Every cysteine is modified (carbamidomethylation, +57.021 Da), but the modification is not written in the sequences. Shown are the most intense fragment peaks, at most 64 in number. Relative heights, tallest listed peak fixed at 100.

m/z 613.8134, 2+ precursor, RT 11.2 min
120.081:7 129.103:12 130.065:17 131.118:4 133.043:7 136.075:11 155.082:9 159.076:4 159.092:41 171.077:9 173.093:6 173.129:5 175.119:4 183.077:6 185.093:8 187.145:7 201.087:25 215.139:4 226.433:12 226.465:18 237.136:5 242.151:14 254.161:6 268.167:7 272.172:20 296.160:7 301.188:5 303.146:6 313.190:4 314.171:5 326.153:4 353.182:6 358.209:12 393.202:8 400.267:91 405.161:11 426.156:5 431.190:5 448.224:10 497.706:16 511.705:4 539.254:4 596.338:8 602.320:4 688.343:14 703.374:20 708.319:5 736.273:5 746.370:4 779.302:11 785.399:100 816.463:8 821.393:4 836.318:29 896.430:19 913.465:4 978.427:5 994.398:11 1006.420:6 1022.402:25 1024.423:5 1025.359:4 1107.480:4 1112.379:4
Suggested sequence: EAIQPGCIGGPK, 99%
Chemical formula: C52H87N15O17S | Calculated monoisotopic mass: 1225.6125 Da | Mass error: -0.2 ppm | Intensity explained: 31% | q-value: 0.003 | Organism: Homo sapiens
Fragment annotation:
- 785.399: y8
- 201.087: b2
- 896.430: y9-NH3
- 688.343: y7
- 129.103: y1-H2O
- 358.209: y4
- 393.202: y8++
- 296.160: b3-H2O
- 133.043: immonium C(cam)
- 183.077: b2-H2O
- 173.093: a2
- 314.171: b3
- 301.188: y3
- 913.465: y9
- 313.190: int(AIQ)

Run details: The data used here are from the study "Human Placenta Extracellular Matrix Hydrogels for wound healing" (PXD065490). Sample origin: Homo sapiens. Placental ECM proteins extracted, trypsin digested, C18 desalted; label-free reverse-phase nanoLC (Vanquish Neo) on Orbitrap Exploris 480 with FAIMS Pro. Recorded for this sample: material: decellularized placental extracellular matrix. For digestion, trypsin was used. For these measurements the instrument was Orbitrap Exploris 480.